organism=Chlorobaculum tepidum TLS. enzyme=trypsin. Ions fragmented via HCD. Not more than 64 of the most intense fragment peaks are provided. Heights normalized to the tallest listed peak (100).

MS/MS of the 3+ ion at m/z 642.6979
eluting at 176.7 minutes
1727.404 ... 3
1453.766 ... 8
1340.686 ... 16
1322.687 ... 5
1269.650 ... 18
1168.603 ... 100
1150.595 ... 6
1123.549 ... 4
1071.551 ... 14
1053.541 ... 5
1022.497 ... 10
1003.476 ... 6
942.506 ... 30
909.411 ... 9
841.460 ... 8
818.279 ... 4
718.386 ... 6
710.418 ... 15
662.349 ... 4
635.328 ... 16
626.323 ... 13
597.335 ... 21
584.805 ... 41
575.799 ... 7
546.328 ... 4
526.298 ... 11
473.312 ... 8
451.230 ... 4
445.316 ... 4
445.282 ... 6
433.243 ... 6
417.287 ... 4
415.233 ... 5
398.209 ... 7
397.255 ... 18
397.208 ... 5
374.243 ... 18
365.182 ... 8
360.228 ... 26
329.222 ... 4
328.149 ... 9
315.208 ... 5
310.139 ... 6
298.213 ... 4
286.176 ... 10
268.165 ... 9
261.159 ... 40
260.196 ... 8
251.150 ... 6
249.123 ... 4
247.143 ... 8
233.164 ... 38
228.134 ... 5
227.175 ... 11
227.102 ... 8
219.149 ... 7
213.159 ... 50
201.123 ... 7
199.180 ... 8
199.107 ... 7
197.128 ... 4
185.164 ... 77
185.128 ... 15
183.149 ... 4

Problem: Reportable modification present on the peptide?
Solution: Modifications to report: none.

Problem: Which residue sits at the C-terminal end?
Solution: K (lysine).

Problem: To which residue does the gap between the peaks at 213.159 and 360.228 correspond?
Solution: A gap of 147.069 fits phenylalanine (F), residue mass 147.068.

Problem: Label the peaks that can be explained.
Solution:
260.196,y2
397.255,y3
526.298,y4
597.335,y5
710.418,y6
841.460,y7
942.506,y8
1071.551,y9
1168.603,y10
584.805,y10^2+
1269.650,y11
635.328,y11^2+
1340.686,y12
1453.766,y13
213.159,b2
360.228,b3
473.312,b4
1053.541,y9-18
1150.595,y10-18
575.799,y10-18^2+
626.323,y11-18^2+
1322.687,y12-18
718.386,y13-18^2+
185.164,a2
445.316,a4
185.128,internal LA
199.107,internal TP
199.180,internal LL-28
219.149,internal VF-28
227.102,internal PE
227.175,internal LL
233.164,internal FL-28
247.143,internal VF
251.150,internal HL
261.159,internal FL
268.165,internal LAT-18
286.176,internal LAT
298.213,internal LLA
310.139,internal TPE-18
328.149,internal TPE
374.243,internal FLL
445.282,internal FLLA
451.230,internal LAEH

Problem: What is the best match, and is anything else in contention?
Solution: IVFLLATPETMLAEHLK
Certainty: 0.99
Alternatives: none

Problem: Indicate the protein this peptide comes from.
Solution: PTS system, IIA component (CT0235, Q8KFT7), residues 110 to 126.

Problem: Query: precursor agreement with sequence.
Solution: From the calculated m/z, 642.6971, an error of +1.2 ppm follows.

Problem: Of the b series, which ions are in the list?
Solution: b2, b3 and b4.